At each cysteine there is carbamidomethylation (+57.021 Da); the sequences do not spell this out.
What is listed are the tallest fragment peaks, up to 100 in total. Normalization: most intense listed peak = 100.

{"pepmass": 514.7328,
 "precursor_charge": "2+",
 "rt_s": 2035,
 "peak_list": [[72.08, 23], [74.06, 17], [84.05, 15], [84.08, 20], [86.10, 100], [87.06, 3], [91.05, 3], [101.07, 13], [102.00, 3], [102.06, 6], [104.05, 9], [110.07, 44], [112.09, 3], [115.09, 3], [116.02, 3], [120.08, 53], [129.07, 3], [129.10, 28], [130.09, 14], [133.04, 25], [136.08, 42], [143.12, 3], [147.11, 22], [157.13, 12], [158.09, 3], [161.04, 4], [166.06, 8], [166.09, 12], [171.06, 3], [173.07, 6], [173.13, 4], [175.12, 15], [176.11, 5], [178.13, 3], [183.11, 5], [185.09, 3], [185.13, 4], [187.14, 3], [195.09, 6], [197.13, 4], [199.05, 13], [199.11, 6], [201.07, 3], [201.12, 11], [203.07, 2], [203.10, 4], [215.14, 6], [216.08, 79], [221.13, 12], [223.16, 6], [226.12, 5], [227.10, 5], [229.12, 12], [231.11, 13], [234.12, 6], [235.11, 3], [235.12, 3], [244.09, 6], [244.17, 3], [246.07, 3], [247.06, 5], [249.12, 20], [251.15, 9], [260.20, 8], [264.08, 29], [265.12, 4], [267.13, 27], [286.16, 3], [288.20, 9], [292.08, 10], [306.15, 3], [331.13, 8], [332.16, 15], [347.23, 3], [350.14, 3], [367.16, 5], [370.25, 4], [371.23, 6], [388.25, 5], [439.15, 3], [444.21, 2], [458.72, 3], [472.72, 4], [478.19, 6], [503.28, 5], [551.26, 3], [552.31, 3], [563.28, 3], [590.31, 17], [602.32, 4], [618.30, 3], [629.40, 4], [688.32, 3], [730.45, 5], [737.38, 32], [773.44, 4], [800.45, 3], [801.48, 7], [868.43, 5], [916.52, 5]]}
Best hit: CMFSDQLK [very high]
Formula: C43H69N11O14S2
Error: +4.2 ppm
Explained intensity: 42%
Bond coverage: 7 of 7
Neutral mass: 1027.451 Da
Peak identities: 147.11 (y1), 260.20 (y2), 388.25 (y3), 503.28 (y4), 590.31 (y5), 737.38 (y6), 868.43 (y7), 292.08 (b2), 439.15 (b3), 129.10 (y1-H2O), 130.09 (y1-NH3), 370.25 (y3-H2O), 371.23 (y3-NH3), 133.04 (a1), 264.08 (a2), 331.13 (internal-SDQ), 350.14 (internal-FSD), 444.21 (internal-SDQL), 478.19 (internal-FSDQ), 84.05 (Q-NH3 immonium), 84.08 (K-NH3 immonium), 86.10 (L/I immonium), 101.07 (Q immonium), 104.05 (M immonium), 120.08 (F immonium)

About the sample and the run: The peptides come from proteins digested with trypsin. Tandem mass spectra were obtained by HCD.